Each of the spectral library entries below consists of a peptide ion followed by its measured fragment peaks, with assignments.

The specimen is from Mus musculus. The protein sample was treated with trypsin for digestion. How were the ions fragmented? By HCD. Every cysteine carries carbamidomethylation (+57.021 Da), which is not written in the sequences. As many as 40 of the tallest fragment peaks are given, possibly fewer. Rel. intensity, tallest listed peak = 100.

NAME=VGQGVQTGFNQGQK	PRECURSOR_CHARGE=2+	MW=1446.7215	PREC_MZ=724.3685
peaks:
{"mz": 101.071, "i": 64} Q immonium
{"mz": 129.102, "i": 25} a(2)
{"mz": 147.113, "i": 19} y(1)
{"mz": 157.097, "i": 23} b(2)
{"mz": 169.061, "i": 8}
{"mz": 174.124, "i": 15}
{"mz": 186.087, "i": 35} internal GQ
{"mz": 240.134, "i": 10}
{"mz": 243.109, "i": 28} internal NQ
{"mz": 257.161, "i": 15} a(3)
{"mz": 268.129, "i": 9} b(3)-NH3
{"mz": 285.156, "i": 42} b(3)
{"mz": 297.156, "i": 20}
{"mz": 314.182, "i": 20} y(3)-H2O
{"mz": 325.151, "i": 12} b(4)-NH3
{"mz": 332.193, "i": 28} y(3)
{"mz": 339.203, "i": 11}
{"mz": 342.177, "i": 46} b(4)
{"mz": 396.224, "i": 29}
{"mz": 413.251, "i": 28} a(5)
{"mz": 424.219, "i": 10} b(5)-NH3
{"mz": 441.246, "i": 12} b(5)
{"mz": 443.225, "i": 11} y(4)-NH3
{"mz": 460.252, "i": 17} y(4)
{"mz": 495.244, "i": 9} y(9)-H2O(2+)
{"mz": 557.268, "i": 9} y(5)-NH3
{"mz": 574.295, "i": 28} y(5)
{"mz": 637.319, "i": 14} y(12)-H2O(2+)
{"mz": 721.364, "i": 16} y(6)
{"mz": 778.385, "i": 75} y(7)
{"mz": 862.408, "i": 9} y(8)-NH3
{"mz": 879.433, "i": 100} y(8)
{"mz": 972.456, "i": 10}
{"mz": 973.443, "i": 9}
{"mz": 989.481, "i": 23} y(9)-H2O
{"mz": 990.466, "i": 73} y(9)-NH3
{"mz": 1007.491, "i": 77} y(9)
{"mz": 1106.559, "i": 22} y(10)
{"mz": 1146.557, "i": 13} y(11)-NH3
{"mz": 1163.581, "i": 63} y(11)
//
Confidence: near certain

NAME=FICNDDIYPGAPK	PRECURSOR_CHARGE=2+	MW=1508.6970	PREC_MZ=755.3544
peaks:
{"mz": 101.071, "i": 4}
{"mz": 110.071, "i": 5}
{"mz": 120.081, "i": 68} F immonium
{"mz": 129.102, "i": 18} y(1)-H2O
{"mz": 130.086, "i": 4} y(1)-NH3
{"mz": 133.043, "i": 36} C(cam) immonium
{"mz": 136.076, "i": 9} Y immonium
{"mz": 147.113, "i": 11} y(1)
{"mz": 175.119, "i": 4}
{"mz": 226.119, "i": 7} internal PGA
{"mz": 226.155, "i": 10} y(2)-H2O
{"mz": 230.060, "i": 5}
{"mz": 233.165, "i": 82} a(2)
{"mz": 244.166, "i": 54} y(2)
{"mz": 258.055, "i": 5}
{"mz": 261.160, "i": 15} b(2)
{"mz": 275.081, "i": 10} internal CN
{"mz": 315.203, "i": 7} y(3)
{"mz": 372.225, "i": 6} y(4)
{"mz": 389.182, "i": 5} internal YPGA
{"mz": 390.108, "i": 9} internal CND
{"mz": 421.191, "i": 8} b(3)
{"mz": 458.189, "i": 4} internal NDDI
{"mz": 469.278, "i": 100} y(5)
{"mz": 488.109, "i": 10}
{"mz": 505.136, "i": 17} internal CNDD
{"mz": 573.199, "i": 4}
{"mz": 590.225, "i": 5}
{"mz": 601.193, "i": 4}
{"mz": 618.220, "i": 9}
{"mz": 632.341, "i": 33} y(6)
{"mz": 745.426, "i": 11} y(7)
{"mz": 748.262, "i": 4} b(6)-NH3
{"mz": 781.283, "i": 4}
{"mz": 860.453, "i": 14} y(8)
{"mz": 975.480, "i": 17} y(9)
{"mz": 1006.395, "i": 6}
{"mz": 1089.524, "i": 19} y(10)
{"mz": 1232.530, "i": 6} y(11)-NH3
{"mz": 1249.555, "i": 32} y(11)
//
Confidence: near certain